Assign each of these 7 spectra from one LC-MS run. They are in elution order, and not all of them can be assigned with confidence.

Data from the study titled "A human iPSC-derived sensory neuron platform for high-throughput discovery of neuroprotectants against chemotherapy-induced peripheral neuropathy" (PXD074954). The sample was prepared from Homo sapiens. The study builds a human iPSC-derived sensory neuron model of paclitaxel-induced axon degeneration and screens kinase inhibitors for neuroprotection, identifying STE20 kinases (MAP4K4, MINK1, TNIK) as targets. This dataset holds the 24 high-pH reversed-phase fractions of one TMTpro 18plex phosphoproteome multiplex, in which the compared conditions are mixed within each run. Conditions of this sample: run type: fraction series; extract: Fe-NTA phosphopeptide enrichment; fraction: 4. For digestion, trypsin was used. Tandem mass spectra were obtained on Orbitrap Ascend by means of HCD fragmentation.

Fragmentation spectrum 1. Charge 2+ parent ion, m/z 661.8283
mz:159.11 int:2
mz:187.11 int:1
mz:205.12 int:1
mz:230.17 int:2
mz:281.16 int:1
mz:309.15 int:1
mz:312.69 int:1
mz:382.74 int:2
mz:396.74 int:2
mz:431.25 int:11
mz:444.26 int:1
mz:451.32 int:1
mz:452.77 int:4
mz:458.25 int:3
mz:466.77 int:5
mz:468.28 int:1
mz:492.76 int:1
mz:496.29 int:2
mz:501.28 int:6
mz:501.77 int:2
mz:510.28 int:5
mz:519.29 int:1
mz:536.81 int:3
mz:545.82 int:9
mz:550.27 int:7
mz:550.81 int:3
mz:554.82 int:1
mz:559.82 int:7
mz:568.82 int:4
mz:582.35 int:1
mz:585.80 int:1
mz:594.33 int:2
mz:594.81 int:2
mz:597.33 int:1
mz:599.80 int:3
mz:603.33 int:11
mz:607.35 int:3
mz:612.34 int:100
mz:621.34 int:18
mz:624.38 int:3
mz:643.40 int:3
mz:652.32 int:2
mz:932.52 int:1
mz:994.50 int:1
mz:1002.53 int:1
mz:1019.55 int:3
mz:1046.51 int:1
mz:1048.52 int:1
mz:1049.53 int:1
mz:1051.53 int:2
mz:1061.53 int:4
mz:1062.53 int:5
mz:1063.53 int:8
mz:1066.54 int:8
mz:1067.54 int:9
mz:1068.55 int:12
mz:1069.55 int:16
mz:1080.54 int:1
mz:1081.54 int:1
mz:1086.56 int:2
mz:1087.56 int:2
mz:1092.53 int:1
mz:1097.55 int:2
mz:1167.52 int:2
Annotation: none made
Proposed sequence: not identified

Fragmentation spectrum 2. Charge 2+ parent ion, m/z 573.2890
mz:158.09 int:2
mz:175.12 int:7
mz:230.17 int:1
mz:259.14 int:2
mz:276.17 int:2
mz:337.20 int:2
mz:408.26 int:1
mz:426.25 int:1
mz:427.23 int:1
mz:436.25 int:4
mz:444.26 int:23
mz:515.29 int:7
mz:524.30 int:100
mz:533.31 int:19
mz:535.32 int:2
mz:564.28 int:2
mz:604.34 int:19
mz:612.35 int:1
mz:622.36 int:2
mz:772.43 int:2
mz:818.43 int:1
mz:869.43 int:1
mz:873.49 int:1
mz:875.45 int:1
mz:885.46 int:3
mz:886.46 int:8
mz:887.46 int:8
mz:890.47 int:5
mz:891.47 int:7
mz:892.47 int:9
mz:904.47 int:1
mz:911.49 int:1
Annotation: 158.09 -> y1-NH3, 175.12 -> y1, 259.14 -> y2-NH3, 276.17 -> y2, 408.26 -> a1, 426.25 -> y4-H2O, 427.23 -> y4-NH3, 436.25 -> b1, 444.26 -> y4, 524.30 -> precursor-H3PO4++, 535.32 -> b2, 564.28 -> precursor-H2O++, 604.34 -> b3-H3PO4, 612.35 -> y6-H3PO4, 772.43 -> b5-H3PO4
Proposed sequence: [TMTpro]-MVS[Phospho]PATR (very likely, 90%)
Formula: C39[13C]7H82N11[15N]2O16PS
Matched intensity: 68%
From protein: Dehydrogenase/reductase SDR family member 7B (DHRS7B, Q6IAN0)
Species: Homo sapiens

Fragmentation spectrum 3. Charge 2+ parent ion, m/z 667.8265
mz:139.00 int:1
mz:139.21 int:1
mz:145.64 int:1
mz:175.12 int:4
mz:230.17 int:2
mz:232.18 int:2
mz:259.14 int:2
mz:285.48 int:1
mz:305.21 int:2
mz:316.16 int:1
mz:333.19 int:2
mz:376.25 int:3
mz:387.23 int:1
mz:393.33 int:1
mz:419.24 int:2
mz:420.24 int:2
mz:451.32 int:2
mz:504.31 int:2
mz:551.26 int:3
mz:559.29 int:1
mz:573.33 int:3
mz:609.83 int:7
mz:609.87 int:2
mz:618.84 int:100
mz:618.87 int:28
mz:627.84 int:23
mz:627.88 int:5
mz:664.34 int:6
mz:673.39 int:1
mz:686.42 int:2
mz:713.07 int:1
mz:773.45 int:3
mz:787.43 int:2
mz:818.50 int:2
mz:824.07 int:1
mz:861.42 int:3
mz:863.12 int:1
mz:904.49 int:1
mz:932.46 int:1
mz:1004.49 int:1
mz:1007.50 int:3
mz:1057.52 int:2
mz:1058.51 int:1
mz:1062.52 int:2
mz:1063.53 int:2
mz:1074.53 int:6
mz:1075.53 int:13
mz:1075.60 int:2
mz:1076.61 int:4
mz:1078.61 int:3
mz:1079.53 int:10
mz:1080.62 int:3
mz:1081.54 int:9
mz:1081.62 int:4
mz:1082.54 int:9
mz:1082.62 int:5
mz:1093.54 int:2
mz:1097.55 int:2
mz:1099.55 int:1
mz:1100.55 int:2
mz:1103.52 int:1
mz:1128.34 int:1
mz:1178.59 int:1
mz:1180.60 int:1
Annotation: 175.12 -> y1, 259.14 -> y2-NH3, 305.21 -> tag ion, 316.16 -> y3-NH3, 333.19 -> y3, 376.25 -> b1, 504.31 -> b2, 551.26 -> y5, 573.33 -> b3-H3PO4, 618.84 -> precursor-H3PO4++, 664.34 -> y6, 686.42 -> b4-H3PO4, 773.45 -> b5-H3PO4, 861.42 -> y8-H3PO4, 904.49 -> b6-H3PO4
Proposed sequence: [TMTpro]-AQS[Phospho]LSMGTR (very likely, 95%)
Formula: C45[13C]7H93N14[15N]2O20PS
Matched intensity: 43%
From protein: Alpha-aminoadipic semialdehyde synthase, mitochondrial (AASS, Q9UDR5)
Species: Homo sapiens

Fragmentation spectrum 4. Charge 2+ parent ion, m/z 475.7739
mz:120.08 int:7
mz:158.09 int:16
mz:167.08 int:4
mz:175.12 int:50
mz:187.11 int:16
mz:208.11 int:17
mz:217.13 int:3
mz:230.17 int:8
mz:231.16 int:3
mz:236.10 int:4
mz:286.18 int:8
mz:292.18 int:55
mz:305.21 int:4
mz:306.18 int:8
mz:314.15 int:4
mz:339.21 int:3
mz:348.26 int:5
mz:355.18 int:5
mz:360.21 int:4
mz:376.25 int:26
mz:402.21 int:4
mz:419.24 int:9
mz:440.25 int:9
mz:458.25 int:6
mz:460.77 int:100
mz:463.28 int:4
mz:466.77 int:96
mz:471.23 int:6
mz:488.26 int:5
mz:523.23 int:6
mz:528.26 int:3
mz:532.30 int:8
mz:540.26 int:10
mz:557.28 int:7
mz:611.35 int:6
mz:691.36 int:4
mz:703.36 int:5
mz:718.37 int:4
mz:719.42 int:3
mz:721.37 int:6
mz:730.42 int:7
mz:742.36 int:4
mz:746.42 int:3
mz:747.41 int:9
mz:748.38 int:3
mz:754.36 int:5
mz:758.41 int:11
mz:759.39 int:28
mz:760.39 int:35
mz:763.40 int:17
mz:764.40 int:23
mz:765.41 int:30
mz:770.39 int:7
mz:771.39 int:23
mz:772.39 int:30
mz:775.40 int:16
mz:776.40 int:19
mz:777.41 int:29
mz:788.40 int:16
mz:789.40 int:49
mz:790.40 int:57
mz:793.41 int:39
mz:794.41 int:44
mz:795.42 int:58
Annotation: none made
Proposed sequence: none found

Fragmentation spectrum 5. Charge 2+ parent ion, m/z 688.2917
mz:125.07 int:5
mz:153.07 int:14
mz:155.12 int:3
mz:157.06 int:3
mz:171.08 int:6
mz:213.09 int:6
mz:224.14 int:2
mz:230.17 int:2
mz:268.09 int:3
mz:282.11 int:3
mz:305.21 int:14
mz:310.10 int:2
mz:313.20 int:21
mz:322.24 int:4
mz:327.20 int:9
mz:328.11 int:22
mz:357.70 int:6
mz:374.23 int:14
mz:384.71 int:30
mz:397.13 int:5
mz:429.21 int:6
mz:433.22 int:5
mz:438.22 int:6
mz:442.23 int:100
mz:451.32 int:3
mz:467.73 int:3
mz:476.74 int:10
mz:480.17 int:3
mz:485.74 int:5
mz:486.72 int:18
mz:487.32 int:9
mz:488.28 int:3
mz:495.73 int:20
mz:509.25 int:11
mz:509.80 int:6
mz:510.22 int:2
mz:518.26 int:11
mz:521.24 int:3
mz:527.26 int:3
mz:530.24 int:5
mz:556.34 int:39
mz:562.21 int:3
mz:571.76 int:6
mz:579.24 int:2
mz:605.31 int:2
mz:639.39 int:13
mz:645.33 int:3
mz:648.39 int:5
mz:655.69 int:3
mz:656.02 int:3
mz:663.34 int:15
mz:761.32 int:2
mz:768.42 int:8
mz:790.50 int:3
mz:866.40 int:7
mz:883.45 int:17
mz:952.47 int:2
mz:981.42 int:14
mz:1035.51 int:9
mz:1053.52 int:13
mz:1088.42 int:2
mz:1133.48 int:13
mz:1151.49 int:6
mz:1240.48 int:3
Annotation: none made
Proposed sequence: unassigned

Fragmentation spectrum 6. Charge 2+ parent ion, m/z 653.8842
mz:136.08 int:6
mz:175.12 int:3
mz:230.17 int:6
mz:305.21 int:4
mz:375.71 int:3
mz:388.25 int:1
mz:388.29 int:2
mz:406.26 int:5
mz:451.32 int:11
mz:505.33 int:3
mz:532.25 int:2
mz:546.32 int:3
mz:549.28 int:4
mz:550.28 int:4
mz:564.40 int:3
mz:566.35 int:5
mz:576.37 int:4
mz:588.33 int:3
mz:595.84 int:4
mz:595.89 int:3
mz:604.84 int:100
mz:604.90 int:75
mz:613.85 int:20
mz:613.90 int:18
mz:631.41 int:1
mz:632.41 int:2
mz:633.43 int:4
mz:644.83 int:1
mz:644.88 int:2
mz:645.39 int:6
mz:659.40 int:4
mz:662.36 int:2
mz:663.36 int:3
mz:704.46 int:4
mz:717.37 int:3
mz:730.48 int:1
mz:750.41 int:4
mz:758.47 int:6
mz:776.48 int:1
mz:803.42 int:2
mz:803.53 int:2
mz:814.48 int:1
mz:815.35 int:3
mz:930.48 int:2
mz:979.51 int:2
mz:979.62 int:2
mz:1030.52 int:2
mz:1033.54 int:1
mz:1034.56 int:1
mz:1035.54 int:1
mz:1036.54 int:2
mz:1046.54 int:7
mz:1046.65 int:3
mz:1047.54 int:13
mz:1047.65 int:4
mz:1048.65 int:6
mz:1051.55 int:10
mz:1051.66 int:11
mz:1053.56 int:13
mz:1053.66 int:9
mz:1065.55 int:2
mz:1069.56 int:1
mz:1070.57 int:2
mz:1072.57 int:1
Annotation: none made
Proposed sequence: no reliable match

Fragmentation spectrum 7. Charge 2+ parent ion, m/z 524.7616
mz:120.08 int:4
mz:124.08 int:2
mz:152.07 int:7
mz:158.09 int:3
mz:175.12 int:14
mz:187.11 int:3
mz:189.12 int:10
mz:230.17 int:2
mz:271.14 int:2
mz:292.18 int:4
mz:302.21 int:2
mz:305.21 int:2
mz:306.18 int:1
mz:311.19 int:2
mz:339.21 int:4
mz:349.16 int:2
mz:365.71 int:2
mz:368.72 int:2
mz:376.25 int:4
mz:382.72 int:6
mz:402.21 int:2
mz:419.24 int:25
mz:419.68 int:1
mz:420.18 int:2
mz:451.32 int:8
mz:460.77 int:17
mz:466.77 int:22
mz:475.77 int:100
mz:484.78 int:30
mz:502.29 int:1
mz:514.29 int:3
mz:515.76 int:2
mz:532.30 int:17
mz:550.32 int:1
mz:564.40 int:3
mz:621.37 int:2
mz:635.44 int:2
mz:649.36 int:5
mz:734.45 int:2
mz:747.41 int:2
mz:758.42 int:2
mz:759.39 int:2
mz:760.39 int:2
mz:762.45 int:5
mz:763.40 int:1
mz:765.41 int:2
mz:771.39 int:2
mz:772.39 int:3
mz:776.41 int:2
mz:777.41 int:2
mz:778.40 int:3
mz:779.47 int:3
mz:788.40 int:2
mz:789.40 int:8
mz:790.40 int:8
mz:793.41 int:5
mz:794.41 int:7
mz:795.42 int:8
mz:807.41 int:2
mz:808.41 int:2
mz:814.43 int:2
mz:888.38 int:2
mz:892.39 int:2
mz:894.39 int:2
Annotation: none made
Proposed sequence: unknown